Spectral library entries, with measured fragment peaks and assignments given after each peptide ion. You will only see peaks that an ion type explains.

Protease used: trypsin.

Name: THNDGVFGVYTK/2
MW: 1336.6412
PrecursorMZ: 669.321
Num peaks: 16
239.11 7 b2
248.16 2 y2
353.15 2 b3
393.21 1 y3-H2O
411.22 5 y3
468.18 2 b4
618.80 7 y11^2
714.38 6 y6
771.34 1 b7
828.36 3 b8
870.47 4 y8
927.43 8 b9
1090.49 1 b10
1099.54 3 y10
1100.55 4 y10 isotope
1337.64 100 prec
Confidence in the match: firm, 99%

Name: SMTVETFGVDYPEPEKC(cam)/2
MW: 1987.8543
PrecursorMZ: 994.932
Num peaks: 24
302.11 8 b3-H2O
307.14 4 y2
320.12 3 b3
401.18 7 b4-H2O
419.19 9 b4
436.18 3 y3
533.23 41 y4
548.24 8 b5
631.26 13 b6-H2O
649.28 18 b6
759.33 29 y6
768.35 3 a7
778.34 10 b7-H2O
796.35 4 b7
826.87 3 y14-NH3^2
853.37 6 b8
922.40 11 y7
952.45 4 b9
1037.42 16 y8
1067.48 5 b10
1193.53 4 y10
1669.72 12 y14
1770.79 7 y15
1988.86 100 prec
Confidence in the match: firm, 99%

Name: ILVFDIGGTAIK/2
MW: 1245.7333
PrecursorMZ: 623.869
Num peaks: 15
227.17 24 b2
287.13 10 internal GGTA
326.24 19 b3
331.23 15 y3
432.28 6 y4
452.25 7 y9-H2O^2
489.30 15 y5
546.32 94 y6
567.33 7 y11^2
588.33 9 b5
659.41 32 y7
774.43 87 y8
921.50 100 y9
1020.57 67 y10
1246.73 22 prec
Confidence in the match: firm, 99%

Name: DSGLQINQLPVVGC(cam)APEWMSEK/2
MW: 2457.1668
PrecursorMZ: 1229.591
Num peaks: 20
363.18 41 y3
484.20 9 b5-NH3
494.23 7 y4
501.22 19 b5
584.29 20 internal PVVGC(cam)A
596.29 16 b6-H2O
614.31 42 b6
680.30 6 y5
711.32 8 b7-NH3
728.35 15 b7
839.39 6 b8-NH3
856.41 41 b8
906.40 43 y7
922.95 5 y16^2
951.49 34 b9-H2O
952.47 21 b9-NH3
969.50 100 b9
1194.48 9 y10
1195.48 10 y10 isotope
1293.54 5 y11
Confidence in the match: firm, 99%